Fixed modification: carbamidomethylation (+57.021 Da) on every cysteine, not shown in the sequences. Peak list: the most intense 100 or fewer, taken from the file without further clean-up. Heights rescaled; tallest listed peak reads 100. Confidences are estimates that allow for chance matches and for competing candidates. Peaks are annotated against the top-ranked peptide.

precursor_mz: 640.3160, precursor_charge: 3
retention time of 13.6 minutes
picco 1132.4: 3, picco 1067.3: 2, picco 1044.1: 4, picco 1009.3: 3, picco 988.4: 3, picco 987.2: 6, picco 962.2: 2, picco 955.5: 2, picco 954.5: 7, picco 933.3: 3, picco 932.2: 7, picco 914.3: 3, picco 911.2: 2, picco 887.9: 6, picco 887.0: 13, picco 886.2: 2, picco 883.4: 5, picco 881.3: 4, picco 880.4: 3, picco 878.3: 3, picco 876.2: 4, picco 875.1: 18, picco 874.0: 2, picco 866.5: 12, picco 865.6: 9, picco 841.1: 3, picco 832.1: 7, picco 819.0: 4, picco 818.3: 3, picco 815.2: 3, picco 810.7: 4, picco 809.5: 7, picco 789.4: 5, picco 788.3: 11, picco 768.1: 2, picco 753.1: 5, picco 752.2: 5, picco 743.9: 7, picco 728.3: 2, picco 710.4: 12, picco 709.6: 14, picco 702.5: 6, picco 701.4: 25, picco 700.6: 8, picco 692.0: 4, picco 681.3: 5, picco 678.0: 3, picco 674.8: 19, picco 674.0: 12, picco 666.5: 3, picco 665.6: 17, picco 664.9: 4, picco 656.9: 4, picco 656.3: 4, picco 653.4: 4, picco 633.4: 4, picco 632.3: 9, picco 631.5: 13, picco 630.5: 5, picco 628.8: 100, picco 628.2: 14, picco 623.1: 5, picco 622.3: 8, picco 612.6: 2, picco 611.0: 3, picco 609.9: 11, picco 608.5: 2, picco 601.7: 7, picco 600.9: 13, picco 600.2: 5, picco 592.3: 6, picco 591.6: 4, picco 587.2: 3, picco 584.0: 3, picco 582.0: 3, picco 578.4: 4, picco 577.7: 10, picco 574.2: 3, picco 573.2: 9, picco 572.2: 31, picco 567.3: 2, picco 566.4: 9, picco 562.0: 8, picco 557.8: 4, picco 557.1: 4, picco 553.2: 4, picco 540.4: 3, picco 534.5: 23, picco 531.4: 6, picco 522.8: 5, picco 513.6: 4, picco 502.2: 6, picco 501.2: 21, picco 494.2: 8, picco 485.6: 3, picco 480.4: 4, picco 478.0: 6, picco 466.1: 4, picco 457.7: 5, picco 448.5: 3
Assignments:
mz,ion
501.2,y5
566.4,b11++
572.2,y6
573.2,y6 isotope
600.9,b12-H2O++
609.9,b12++
674.8,b13++
701.4,y7
702.5,y7 isotope
709.6,b14++ or y14++
788.3,y8
789.4,y8 isotope
875.1,y17++
887.0,b18++
Proposed peptide: VALMSHSNFGSSEAPSAVK
Match probability: 99%
Formula: C82H131N23O28S
Precursor mass error: +0.4 ppm
Share of listed intensity explained: 27%
Measured neutral mass: 1917.926 Da

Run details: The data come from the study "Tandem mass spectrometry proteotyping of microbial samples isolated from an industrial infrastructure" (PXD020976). Proteins were proteolysed with trypsin. Data were collected on LTQ Orbitrap. The fragment scans are low resolution (about ±0.5 m/z).